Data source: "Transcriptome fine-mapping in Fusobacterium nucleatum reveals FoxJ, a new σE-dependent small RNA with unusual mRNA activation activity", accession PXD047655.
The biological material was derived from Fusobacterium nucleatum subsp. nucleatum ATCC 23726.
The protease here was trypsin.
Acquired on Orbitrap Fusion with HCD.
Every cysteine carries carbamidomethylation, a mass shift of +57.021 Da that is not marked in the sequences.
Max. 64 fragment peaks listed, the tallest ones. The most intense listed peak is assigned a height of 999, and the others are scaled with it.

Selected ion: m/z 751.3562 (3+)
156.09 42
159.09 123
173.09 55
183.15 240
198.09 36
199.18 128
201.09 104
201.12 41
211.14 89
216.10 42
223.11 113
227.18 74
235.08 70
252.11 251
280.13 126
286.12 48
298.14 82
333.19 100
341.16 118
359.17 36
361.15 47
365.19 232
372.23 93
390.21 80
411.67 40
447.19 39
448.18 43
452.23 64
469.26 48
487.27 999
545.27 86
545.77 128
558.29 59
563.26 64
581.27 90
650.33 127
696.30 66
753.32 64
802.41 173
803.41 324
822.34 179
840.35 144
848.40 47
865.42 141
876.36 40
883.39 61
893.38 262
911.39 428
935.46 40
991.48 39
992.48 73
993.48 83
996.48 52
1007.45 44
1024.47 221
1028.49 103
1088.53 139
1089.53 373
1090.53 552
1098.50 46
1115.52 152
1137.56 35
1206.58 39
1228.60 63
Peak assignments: 333.19 -> y2; 390.21 -> y3; 487.27 -> y4; 650.33 -> y5; 865.42 -> y7; 1028.49 -> y8; 1115.52 -> y9; 1228.60 -> y10; 252.11 -> b2; 365.19 -> b3; 452.23 -> b4; 581.27 -> b5; 696.30 -> b6; 753.32 -> b7; 840.35 -> b8; 911.39 -> b9; 1024.47 -> b10; 1137.56 -> b11; 469.26 -> y4-H2O; 848.40 -> y7-NH3; 1098.50 -> y9-NH3; 992.48 -> y18-NH3^2; 235.08 -> b2-NH3; 563.26 -> b5-H2O; 822.34 -> b8-H2O; 411.67 -> b8-H2O^2; 893.38 -> b9-H2O; 447.19 -> b9-H2O^2; 1007.45 -> b10-NH3; 1206.58 -> b12-H2O; 883.39 -> a9; 996.48 -> a10; 198.09 -> NT-H2O internal; 199.18 -> IL-CO internal; 201.12 -> LS internal; 216.10 -> NT internal; 227.18 -> IL internal; 341.16 -> PGW internal; 159.09 -> Imm-W
Assignment: NHLSEN[Deamidated]GSAILSYNTYPGWK
Posterior probability: 99%
Mods: deamidation on N6
Formula: C101H146N26O33
Calculated monoisotopic mass: 2251.0546 Da
Intensity explained: 61%
Cleavages seen: 16 of 19
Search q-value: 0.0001
Protein match: Methyltransferase domain protein (HMPREF0397_0624, D5RBN9)
Species: Fusobacterium nucleatum